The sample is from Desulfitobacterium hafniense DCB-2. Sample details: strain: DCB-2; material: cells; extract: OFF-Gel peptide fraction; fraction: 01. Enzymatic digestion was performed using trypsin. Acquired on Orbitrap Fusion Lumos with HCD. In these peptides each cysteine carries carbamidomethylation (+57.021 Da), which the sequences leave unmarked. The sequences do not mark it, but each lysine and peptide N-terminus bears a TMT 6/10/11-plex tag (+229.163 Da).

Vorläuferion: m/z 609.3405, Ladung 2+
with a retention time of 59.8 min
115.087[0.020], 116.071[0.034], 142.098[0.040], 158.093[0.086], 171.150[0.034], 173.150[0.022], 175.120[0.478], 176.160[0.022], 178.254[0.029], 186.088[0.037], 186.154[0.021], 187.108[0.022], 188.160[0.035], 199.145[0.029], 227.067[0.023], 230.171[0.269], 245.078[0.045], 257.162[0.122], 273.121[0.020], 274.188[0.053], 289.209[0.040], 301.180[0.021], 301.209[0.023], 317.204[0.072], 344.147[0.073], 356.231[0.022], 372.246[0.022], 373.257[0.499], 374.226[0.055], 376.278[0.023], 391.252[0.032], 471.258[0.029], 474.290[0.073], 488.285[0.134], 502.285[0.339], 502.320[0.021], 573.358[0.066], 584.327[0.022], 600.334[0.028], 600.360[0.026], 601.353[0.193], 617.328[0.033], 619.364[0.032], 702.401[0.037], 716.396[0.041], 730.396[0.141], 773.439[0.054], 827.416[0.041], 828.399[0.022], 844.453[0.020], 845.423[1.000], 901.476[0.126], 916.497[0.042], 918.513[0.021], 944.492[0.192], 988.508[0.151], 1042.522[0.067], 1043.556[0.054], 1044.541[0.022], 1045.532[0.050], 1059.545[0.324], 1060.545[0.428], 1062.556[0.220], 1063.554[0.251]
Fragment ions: {"158.093": "y1-NH3", "171.150": "internal VV-CO", "175.120": "y1", "186.088": "internal GQ", "199.145": "internal VV", "227.067": "internal ED-H2O", "230.171": "tag ion", "245.078": "internal ED", "257.162": "y2-NH3", "274.188": "y2", "289.209": "a1", "317.204": "b1", "344.147": "internal VED", "356.231": "y3-NH3", "373.257": "y3", "374.226": "b2", "471.258": "y4-NH3", "474.290": "a3", "488.285": "y4", "502.285": "b3", "573.358": "a4", "584.327": "b4-NH3", "600.334": "prec-H2O++", "601.353": "b4", "617.328": "y5", "702.401": "a5", "716.396": "y6", "730.396": "b5", "827.416": "b6-H2O", "828.399": "b6-NH3", "844.453": "y7", "845.423": "b6", "901.476": "y8", "916.497": "a7", "944.492": "b7", "1043.556": "b8"}
Interpretation: SGQVEDVVR
Estimated confidence: almost certain
Not ruled out: n/a
Formula: C48[13C]4H89N14[15N]O18 | Monoisotopic mass: 1216.6615 Da | Explained intensity: 69% | Cleavages seen: 8 of 8 | Source protein: Adenylate cyclase (Dhaf_2542, B8FUF5) | Location: 287-295 | Stretches of unproven order: none